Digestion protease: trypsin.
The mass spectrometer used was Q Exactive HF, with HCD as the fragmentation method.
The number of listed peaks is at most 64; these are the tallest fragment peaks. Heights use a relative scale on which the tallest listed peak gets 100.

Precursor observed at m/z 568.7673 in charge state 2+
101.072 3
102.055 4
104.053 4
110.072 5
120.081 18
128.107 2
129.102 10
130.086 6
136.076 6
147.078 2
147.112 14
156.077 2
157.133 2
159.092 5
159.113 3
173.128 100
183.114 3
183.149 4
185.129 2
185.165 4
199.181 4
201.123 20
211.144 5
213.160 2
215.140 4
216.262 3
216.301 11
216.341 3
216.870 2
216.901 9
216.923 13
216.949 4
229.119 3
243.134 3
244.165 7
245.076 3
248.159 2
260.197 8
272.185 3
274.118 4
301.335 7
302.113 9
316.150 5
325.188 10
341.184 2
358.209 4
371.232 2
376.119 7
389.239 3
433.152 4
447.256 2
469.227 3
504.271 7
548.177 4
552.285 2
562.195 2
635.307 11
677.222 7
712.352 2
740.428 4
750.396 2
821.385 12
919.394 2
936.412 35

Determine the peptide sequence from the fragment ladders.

A neutral mass of 1135.520 Da follows from the precursor at m/z 568.7673 with charge 2+.

y series | from C-terminus | start H2O + H+ (19.018):
y1 147.112: +128.094 = K
y2 260.197: +113.085 = L/I
y3 389.239: +129.042 = E
y4 504.271: +115.032 = D
y5 635.307: +131.036 = M
y6 821.385: +186.078 = W
y7 936.412: +115.027 = D
From: last y ion; to: whole peptide (MH+); difference: 200.12 = possibly L/I + S, or T + V

Here is the b series, read from the N-terminus and starting from a proton (1.007):
b2 201.123: +200.116 = possibly L/I + S, or T + V
b3 316.150: +115.027 = D

So far the sequence reads [gap 200.116]DWMDELK, with masses in place of the unread parts. Each L may be isoleucine.

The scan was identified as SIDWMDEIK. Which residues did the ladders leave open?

200.116 = SI (calculated 200.116)
The whole peptide comes to 1135.522 Da, against 1135.520 measured.

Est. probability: 99%
Peak labels:
102.055 imm(E)
104.053 imm(M)
129.102 y1-H2O
130.086 y1-NH3
147.112 y1
159.092 imm(W)
173.128 a2
183.114 b2-H2O
201.123 b2
215.140 internal-EI-CO
229.119 internal-ID
243.134 internal-EI
245.076 internal-DE
260.197 y2
274.118 internal-DW-CO
302.113 internal-DW
316.150 b3
371.232 y3-H2O
376.119 internal-MDE
389.239 y3
433.152 internal-DWM
504.271 y4
548.177 internal-DWMD
562.195 internal-WMDE
635.307 y5
821.385 y6
919.394 y7-NH3
936.412 y7